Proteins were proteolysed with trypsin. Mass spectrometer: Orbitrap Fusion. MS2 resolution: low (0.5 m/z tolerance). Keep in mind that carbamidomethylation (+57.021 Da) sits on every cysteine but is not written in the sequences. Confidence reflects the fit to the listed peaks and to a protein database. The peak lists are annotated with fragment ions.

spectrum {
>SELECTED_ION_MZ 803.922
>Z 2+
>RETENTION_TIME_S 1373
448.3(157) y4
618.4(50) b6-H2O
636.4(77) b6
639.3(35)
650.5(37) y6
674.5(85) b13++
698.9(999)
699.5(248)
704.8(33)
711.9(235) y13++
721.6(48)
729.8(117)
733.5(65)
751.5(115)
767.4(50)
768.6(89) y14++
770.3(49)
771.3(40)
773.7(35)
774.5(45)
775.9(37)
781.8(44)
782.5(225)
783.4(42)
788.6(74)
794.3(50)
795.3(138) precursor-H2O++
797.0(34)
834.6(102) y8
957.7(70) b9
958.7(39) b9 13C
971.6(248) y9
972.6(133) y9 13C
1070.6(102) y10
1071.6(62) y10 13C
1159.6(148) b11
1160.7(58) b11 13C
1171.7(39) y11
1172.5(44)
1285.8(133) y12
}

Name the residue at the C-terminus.
Lysine [K].

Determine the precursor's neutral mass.
1605.829 Da, from (m/z − 1.00728) × 2.

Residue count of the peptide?
Length: 15 residues.

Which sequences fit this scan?
ALHNTVHLASDMGIK (0.99)